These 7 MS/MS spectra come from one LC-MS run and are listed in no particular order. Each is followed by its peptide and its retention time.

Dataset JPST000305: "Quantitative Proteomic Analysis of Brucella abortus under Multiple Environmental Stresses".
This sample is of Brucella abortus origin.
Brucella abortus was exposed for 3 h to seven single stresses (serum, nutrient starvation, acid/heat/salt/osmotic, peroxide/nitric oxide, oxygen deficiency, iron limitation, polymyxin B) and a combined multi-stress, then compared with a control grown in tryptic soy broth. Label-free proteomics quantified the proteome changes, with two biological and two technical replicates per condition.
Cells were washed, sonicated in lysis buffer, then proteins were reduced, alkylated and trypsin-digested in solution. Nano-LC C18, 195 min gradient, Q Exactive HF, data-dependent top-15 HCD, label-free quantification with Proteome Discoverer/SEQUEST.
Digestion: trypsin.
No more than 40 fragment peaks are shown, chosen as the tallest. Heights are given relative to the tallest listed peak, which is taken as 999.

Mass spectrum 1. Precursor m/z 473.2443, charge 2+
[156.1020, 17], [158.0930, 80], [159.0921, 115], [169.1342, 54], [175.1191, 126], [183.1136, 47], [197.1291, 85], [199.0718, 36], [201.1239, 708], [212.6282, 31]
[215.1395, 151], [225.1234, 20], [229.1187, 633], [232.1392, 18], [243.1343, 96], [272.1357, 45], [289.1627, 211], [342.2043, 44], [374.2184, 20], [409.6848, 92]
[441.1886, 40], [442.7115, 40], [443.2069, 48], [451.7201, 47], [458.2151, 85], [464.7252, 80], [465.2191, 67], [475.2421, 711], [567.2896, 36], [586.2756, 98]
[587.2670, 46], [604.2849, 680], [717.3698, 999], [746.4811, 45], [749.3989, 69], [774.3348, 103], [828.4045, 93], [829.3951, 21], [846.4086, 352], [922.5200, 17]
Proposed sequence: VEIEWGGR [99%]
Ions assigned: 158.0930 is y1-NH3 | 159.0921 is imm(W) | 175.1191 is y1 | 201.1239 is a2 | 215.1395 is internal EI-CO | 225.1234 is internal EI-H2O | 229.1187 is b2 | 232.1392 is y2 | 243.1343 is internal EI | 272.1357 is y3-NH3 | 289.1627 is y3 | 342.2043 is b3 | 458.2151 is y4-NH3 | 475.2421 is y4 | 586.2756 is y5-H2O | 604.2849 is y5 | 717.3698 is y6 | 828.4045 is y7-H2O | 846.4086 is y7
Eluted at 42.4 min

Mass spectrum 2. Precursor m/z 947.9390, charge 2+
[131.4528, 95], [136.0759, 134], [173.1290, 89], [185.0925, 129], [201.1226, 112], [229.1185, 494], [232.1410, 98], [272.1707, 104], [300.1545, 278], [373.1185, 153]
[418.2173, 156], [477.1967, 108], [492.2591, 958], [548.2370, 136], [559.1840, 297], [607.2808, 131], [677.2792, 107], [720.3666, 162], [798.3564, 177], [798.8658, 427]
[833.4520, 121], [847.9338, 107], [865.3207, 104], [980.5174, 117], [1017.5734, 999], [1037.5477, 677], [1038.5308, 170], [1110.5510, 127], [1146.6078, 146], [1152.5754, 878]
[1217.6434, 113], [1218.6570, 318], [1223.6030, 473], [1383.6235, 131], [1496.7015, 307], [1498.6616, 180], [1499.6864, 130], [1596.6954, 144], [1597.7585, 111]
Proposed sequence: IDAPDC(cam)AN(deam)GFILDGYPR [98%]
Ions assigned: 136.0759 is imm(Y) | 201.1226 is a2 | 229.1185 is b2 | 272.1707 is y2 | 300.1545 is b3 | 373.1185 is internal PDC(cam) | 492.2591 is y4 | 559.1840 is internal PDC(cam)AN(deam) | 607.2808 is y5 | 720.3666 is y6 | 798.3564 is y14^2+ | 833.4520 is y7 | 980.5174 is y8 | 1037.5477 is y9 | 1152.5754 is y10 | 1223.6030 is y11 | 1383.6235 is y12 | 1498.6616 is y13
Eluted at 60.7 min

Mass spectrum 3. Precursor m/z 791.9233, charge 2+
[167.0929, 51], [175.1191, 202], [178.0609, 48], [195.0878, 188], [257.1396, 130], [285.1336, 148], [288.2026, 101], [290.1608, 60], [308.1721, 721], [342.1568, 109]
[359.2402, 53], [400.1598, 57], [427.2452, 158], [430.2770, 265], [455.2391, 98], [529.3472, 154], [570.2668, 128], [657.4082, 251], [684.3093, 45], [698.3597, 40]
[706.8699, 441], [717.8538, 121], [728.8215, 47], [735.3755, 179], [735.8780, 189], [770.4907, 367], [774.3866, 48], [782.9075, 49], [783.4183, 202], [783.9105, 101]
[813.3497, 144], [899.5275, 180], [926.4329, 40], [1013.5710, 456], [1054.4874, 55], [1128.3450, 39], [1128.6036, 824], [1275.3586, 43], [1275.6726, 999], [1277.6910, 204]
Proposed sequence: IGHFDNEIQVAALR [99%]
Ions assigned: 167.0929 is internal GH-CO | 175.1191 is y1 | 195.0878 is internal GH | 257.1396 is internal HF-CO | 285.1336 is internal HF | 288.2026 is y2 | 290.1608 is b3-H2O | 308.1721 is b3 | 342.1568 is internal GHF | 359.2402 is y3 | 400.1598 is internal HFD | 427.2452 is a4 | 430.2770 is y4 | 455.2391 is b4 | 529.3472 is y5 | 570.2668 is b5 | 657.4082 is y6 | 684.3093 is b6 | 698.3597 is y12-NH3^2+ | 706.8699 is y12^2+ | 735.3755 is y13^2+ | 735.8780 is y13^2+ isotope | 770.4907 is y7 | 782.9075 is precursor-H2O^2+ | 783.4183 is precursor-NH3^2+ | 813.3497 is b7 | 899.5275 is y8 | 926.4329 is b8 | 1013.5710 is y9 | 1054.4874 is b9 | 1128.6036 is y10 | 1275.6726 is y11
Eluted at 48.9 min

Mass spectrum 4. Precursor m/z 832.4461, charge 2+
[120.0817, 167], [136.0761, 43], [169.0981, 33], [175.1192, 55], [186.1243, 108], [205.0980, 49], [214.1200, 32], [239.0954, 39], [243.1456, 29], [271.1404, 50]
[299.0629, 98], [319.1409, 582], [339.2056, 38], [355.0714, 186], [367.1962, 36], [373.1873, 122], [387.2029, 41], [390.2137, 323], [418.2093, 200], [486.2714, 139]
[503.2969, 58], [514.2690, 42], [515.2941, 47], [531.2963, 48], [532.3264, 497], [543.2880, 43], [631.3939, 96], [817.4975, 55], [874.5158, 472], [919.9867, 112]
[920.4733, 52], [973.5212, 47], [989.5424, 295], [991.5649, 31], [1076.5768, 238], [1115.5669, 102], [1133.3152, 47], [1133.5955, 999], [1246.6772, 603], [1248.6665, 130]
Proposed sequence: FGNVLGSN(deam)GSVVPLFR [99%]
Ions assigned: 120.0817 is imm(F) | 175.1192 is y1 | 186.1243 is internal NV-CO | 205.0980 is b2 | 214.1200 is internal NV | 271.1404 is internal GNV | 319.1409 is b3 | 390.2137 is a4 | 418.2093 is b4 | 486.2714 is y9-H2O^2+ | 503.2969 is a5 | 514.2690 is b5-NH3 | 515.2941 is y4-NH3 | 531.2963 is b5 | 532.3264 is y4 | 631.3939 is y5 | 817.4975 is y7 | 874.5158 is y8 | 989.5424 is y9 | 1076.5768 is y10 | 1133.5955 is y11 | 1246.6772 is y12
Eluted at 70.1 min

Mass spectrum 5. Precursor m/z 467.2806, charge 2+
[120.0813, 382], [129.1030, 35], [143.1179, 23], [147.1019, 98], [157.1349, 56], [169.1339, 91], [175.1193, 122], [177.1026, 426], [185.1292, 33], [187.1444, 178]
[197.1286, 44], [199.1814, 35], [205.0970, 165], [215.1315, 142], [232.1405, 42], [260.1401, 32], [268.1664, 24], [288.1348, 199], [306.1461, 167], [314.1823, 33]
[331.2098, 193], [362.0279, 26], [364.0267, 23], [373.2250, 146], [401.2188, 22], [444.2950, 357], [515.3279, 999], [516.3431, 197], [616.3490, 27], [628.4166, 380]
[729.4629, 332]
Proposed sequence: GFTLAIVGR [99%]
Ions assigned: 120.0813 is imm(F) | 157.1349 is internal LA-CO | 175.1193 is y1 | 177.1026 is a2 | 185.1292 is internal LA | 205.0970 is b2 | 232.1405 is y2 | 288.1348 is b3-H2O | 306.1461 is b3 | 314.1823 is y3-NH3 | 331.2098 is y3 | 401.2188 is b4-H2O | 444.2950 is y4 | 515.3279 is y5 | 628.4166 is y6 | 729.4629 is y7
Eluted at 55.7 min

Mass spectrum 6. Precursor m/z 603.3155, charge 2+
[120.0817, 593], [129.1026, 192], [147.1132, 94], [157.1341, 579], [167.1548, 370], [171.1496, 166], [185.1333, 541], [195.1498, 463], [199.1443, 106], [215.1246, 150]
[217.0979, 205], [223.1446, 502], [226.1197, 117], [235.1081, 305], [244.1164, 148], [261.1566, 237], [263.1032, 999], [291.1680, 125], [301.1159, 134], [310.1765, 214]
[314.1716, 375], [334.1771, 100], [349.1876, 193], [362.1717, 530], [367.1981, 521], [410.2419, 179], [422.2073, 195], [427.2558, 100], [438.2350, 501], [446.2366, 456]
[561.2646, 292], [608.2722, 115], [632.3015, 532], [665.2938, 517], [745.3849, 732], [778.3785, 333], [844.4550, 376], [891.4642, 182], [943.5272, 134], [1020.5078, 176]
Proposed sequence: FDVVLADGGANK [99%]
Ions assigned: 120.0817 is imm(F) | 129.1026 is y1-H2O | 147.1132 is y1 | 171.1496 is internal VV-CO | 199.1443 is internal VV | 235.1081 is a2 | 261.1566 is y2 | 263.1032 is b2 | 301.1159 is internal ADGG | 314.1716 is internal DVV | 334.1771 is a3 | 362.1717 is b3 | 427.2558 is internal DVVL | 446.2366 is y5 | 561.2646 is y6 | 632.3015 is y7 | 745.3849 is y8 | 844.4550 is y9 | 943.5272 is y10
Eluted at 50.4 min

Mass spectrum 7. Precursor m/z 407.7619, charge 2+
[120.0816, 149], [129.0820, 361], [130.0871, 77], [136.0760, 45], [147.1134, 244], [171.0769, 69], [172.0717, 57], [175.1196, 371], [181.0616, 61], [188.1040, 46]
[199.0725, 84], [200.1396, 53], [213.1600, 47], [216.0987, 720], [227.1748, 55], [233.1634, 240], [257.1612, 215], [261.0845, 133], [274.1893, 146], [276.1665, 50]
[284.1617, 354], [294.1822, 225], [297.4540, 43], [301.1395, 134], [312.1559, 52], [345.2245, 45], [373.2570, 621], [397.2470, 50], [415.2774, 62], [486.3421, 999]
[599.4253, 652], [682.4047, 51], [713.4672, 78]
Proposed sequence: TNILVVR [99%]
Ions assigned: 175.1196 is y1 | 188.1040 is a2 | 199.0725 is b2-NH3 | 213.1600 is internal LV | 216.0987 is b2 | 227.1748 is internal IL | 257.1612 is y2-NH3 | 274.1893 is y2 | 312.1559 is b3-NH3 | 373.2570 is y3 | 486.3421 is y4 | 599.4253 is y5 | 713.4672 is y6
Eluted at 38.0 min